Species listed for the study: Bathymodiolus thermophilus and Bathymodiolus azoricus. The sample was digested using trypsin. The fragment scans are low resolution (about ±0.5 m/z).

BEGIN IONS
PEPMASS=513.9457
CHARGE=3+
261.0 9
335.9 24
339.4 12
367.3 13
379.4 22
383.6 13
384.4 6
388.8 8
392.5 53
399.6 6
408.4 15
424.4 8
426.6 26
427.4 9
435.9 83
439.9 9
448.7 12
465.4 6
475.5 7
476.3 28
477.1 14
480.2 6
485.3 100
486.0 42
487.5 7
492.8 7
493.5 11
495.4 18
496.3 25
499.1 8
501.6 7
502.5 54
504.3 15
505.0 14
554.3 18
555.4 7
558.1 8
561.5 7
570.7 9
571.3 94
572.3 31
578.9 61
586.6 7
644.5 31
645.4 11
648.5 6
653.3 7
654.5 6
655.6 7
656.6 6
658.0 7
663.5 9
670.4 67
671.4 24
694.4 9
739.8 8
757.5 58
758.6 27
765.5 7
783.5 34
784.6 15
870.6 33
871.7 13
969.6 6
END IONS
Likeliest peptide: QVGVPYILVYM[Oxidation]NK
Assignment confidence: confident, 99%
PTMs: oxidation on M11
Molecular formula: C72H114N16O19S
Monoisotopic mass: 1538.8167 Da
Explained intensity: 68%
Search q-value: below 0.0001
Peak annotations:
m/z 408.4: y3
m/z 571.3: y4
m/z 670.4: y5
m/z 335.9: y5 2+
m/z 783.5: y6
m/z 392.5: y6 2+
m/z 448.7: y7 2+
m/z 578.9: y9 2+
m/z 384.4: b4
m/z 644.5: b6
m/z 757.5: b7
m/z 379.4: b7 2+
m/z 870.6: b8
m/z 435.9: b8 2+
m/z 969.6: b9
m/z 485.3: b9 2+
m/z 554.3: y4-NH3
m/z 653.3: y5-NH3
m/z 367.3: b4-NH3
m/z 476.3: b9-H2O 2+
m/z 558.1: b10-H2O 2+
m/z 555.4: y4-NH3 M+1
m/z 572.3: y4 M+1
m/z 645.4: b6 M+1
m/z 671.4: y5 M+1
m/z 758.6: b7 M+1
m/z 784.6: y6 M+1
m/z 871.7: b8 M+1